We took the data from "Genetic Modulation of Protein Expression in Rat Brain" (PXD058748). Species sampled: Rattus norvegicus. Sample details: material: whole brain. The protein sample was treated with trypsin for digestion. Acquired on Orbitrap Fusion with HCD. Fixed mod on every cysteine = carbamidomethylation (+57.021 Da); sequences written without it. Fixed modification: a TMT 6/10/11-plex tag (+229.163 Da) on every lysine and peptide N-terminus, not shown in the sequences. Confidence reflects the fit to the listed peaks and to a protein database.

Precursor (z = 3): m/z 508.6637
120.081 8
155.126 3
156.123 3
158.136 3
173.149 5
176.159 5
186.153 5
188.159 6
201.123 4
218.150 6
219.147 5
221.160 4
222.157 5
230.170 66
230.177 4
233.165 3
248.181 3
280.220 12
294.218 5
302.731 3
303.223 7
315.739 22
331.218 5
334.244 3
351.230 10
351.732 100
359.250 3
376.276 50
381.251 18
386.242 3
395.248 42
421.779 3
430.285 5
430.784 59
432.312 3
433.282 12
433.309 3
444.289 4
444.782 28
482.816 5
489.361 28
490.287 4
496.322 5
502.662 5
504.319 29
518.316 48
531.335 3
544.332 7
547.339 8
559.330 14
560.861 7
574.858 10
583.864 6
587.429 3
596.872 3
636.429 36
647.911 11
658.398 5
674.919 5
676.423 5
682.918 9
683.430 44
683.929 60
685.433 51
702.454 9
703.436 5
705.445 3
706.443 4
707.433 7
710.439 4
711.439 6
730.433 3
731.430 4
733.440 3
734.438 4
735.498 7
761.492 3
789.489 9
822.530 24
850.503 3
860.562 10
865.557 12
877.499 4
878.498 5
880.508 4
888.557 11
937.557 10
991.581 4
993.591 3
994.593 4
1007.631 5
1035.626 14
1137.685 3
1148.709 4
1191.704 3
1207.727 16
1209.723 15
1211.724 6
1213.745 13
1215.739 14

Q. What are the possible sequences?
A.
  KDSVFIK - very strong

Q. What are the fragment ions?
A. 376.276 y1; 489.361 y2; 636.429 y3; 735.498 y4; 822.530 y5; 937.557 y6; 587.429 b1; 294.218 b1++; 702.454 b2; 351.732 b2++; 789.489 b3; 395.248 b3++; 888.557 b4; 444.782 b4++; 1035.626 b5; 518.316 b5++; 1148.709 b6; 574.858 b6++; 359.250 y1-NH3; 685.433 b2-NH3; 386.242 b3-H2O++; 761.492 a3; 860.562 a4; 1007.631 a5; 502.662 parent-H2O+++; 120.081 Imm-F; 230.170 tag ion

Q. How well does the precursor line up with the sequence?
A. By calculation the m/z is 508.6637, which means an error of +0.1 ppm.